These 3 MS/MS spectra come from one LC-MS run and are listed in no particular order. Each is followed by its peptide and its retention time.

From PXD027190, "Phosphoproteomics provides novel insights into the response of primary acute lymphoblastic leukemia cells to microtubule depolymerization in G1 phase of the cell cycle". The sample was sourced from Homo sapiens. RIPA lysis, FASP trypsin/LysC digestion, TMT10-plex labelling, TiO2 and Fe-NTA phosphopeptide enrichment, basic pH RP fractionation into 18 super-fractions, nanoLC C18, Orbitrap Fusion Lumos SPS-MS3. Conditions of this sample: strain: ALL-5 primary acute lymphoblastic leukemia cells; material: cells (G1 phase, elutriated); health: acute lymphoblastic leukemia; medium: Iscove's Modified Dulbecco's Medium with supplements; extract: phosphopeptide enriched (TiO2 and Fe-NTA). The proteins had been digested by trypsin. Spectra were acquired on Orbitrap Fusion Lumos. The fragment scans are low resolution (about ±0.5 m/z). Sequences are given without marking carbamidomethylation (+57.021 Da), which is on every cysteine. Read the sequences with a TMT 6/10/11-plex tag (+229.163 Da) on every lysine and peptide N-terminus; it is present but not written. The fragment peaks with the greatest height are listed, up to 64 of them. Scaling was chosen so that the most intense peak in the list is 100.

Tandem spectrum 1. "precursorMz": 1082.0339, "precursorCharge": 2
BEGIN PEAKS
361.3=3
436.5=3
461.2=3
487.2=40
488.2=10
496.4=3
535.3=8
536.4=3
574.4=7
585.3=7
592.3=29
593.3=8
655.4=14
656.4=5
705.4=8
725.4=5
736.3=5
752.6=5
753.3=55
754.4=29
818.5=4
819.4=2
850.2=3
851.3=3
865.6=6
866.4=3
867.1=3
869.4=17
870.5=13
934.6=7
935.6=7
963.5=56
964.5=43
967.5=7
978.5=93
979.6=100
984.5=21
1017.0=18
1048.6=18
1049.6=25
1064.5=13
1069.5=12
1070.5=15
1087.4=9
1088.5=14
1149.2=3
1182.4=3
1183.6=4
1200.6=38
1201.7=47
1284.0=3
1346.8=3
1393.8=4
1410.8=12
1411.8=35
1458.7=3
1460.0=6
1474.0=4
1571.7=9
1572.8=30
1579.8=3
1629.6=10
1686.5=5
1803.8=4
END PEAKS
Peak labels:
- y6, 535.3
- y7, 592.3
- y8, 705.4
- y9, 818.5
- y12, 1087.4
- y13, 1200.6
- y15, 1410.8
- b1, 361.3
- b3, 585.3
- b5, 753.3
- b6, 850.2
- b7, 963.5
- b12, 1458.7
- b13, 1571.7
- y5-17, 461.2
- y7-18, 574.4
- y12-18, 1069.5
- b3-98, 487.2
- b5-98, 655.4
- b5-17, 736.3
- b7-98, 865.6
- b8-98, 978.5
- b13-98, 1474.0
- a5, 725.4
- a8, 1048.6
- b3-98 iso1, 488.2
- y6 iso1, 536.4
- y7 iso1, 593.3
- b5-98 iso1, 656.4
- b5 iso1, 754.4
- y9 iso1, 819.4
- b7 iso1, 964.5
Best match: MGS(+79.97)PAPLLPGDLLGGGSDSI, probability 99%
Retention time: 46.7 min

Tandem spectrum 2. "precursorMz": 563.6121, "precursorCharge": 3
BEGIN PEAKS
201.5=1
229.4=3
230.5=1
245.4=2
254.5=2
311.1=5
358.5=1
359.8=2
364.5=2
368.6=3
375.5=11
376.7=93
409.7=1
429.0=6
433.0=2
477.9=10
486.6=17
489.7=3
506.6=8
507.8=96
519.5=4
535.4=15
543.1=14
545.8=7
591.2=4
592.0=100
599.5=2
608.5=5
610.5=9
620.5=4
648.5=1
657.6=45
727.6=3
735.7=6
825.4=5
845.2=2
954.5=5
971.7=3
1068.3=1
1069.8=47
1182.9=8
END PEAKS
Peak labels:
- y1, 376.7
- y2, 507.8
- y3(2+), 311.1
- y4, 735.7
- y4(2+), 368.6
- y5(2+), 433.0
- b3, 545.8
- b6(2+), 477.9
- b7, 1069.8
- b7(2+), 535.4
- b8, 1182.9
- b8(2+), 592.0
- b9(2+), 657.6
- b5-98(2+), 364.5
- b6-98(2+), 429.0
- b7-98, 971.7
- b7-98(2+), 486.6
- b8-98(2+), 543.1
- b9-98(2+), 608.5
Best match: EGES(+79.97)LEDLMK, probability 99%
Retention time: 32.1 min

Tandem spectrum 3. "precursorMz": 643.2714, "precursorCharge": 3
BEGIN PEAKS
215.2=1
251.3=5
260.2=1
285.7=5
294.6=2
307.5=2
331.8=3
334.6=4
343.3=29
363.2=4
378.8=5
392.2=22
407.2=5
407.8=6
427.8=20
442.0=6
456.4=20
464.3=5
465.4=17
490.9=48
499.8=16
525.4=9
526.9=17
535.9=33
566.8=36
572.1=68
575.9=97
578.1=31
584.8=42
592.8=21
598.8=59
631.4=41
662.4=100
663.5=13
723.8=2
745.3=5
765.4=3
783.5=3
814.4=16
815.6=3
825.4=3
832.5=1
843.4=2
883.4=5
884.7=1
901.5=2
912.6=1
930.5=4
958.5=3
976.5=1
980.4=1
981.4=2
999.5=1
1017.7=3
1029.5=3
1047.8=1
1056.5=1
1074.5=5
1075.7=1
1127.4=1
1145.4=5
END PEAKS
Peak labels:
- y3, 363.2
- y4, 464.3
- y6, 662.4
- y6(2+), 331.8
- y7, 843.4
- y8, 930.5
- y8(2+), 465.4
- y10, 1074.5
- y11, 1145.4
- b2(2+), 251.3
- b3(2+), 334.6
- b4(2+), 392.2
- b5(2+), 427.8
- b6(2+), 456.4
- b7(2+), 499.8
- y7-98, 745.3
- y7-18, 825.4
- y8-98, 832.5
- y10-98, 976.5
- b3-98(2+), 285.7
- b4-18, 765.4
- b4-98(2+), 343.3
- b5-98(2+), 378.8
- b6-98(2+), 407.2
- b7-18(2+), 490.9
- b9-98(2+), 584.8
- b11-18(2+), 723.8
- a6, 883.4
- y6 iso1, 663.5
- y10 iso1, 1075.7
Best match: RDS(+79.97)DAGSST(+79.97)PTTSTR, probability 95%
Retention time: 11.6 min